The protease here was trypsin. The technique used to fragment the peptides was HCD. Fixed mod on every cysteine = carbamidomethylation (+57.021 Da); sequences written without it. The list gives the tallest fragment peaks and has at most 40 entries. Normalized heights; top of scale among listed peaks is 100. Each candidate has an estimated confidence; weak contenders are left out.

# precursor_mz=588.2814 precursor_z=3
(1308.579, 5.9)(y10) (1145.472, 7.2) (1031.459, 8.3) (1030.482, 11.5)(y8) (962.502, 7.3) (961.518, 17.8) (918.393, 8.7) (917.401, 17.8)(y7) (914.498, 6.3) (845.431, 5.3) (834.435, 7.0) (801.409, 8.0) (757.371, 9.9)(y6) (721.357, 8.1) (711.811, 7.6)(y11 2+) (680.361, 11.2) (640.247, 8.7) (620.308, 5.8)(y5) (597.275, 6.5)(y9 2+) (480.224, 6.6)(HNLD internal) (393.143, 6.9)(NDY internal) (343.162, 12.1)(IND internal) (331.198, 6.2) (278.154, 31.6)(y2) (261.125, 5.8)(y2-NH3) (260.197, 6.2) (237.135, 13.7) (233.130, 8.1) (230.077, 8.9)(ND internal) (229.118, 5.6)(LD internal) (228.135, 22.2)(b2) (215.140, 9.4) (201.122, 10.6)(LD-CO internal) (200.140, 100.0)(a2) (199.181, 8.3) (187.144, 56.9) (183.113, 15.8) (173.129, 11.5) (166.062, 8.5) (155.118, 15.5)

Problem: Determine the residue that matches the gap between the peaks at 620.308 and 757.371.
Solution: Gap 137.063: histidine (H), residue mass 137.059.

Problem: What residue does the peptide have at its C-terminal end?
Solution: It is lysine (K).

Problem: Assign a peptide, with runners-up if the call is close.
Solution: NIINDYICHNLDMK
Confidence in the match: confident, 99%
Alternative assignments: none found

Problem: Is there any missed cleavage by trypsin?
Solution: No.